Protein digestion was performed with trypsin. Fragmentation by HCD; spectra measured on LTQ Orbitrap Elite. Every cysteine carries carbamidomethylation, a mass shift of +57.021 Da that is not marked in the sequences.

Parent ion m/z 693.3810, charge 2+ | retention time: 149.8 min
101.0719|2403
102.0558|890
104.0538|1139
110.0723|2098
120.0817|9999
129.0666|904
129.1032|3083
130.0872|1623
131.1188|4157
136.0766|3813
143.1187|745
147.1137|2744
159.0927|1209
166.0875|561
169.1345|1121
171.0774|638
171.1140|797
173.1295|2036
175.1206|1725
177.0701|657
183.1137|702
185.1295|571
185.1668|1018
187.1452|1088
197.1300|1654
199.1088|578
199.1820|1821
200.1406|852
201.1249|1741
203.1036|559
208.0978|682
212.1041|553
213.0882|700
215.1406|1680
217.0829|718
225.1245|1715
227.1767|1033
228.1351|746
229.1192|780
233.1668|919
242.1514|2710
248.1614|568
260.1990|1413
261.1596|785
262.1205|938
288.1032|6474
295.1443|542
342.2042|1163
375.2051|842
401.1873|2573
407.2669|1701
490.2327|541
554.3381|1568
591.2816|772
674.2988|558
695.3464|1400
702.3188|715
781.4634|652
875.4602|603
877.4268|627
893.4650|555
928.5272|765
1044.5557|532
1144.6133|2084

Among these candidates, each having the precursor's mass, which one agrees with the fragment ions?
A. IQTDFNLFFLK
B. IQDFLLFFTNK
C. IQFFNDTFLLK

The answer is A.

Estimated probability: 99%
Peaks accounted for: 101.0719 -> imm Q; 120.0817 -> imm F; 129.1032 -> y1-H2O; 130.0872 -> y1-NH3; 147.1137 -> y1; 225.1245 -> b2-NH3; 242.1514 -> b2; 260.1990 -> y2; 375.2051 -> internal FNL; 407.2669 -> y3; 490.2327 -> internal DFNL; 554.3381 -> y4; 702.3188 -> b6-NH3; 781.4634 -> y6; 928.5272 -> y7; 1144.6133 -> y9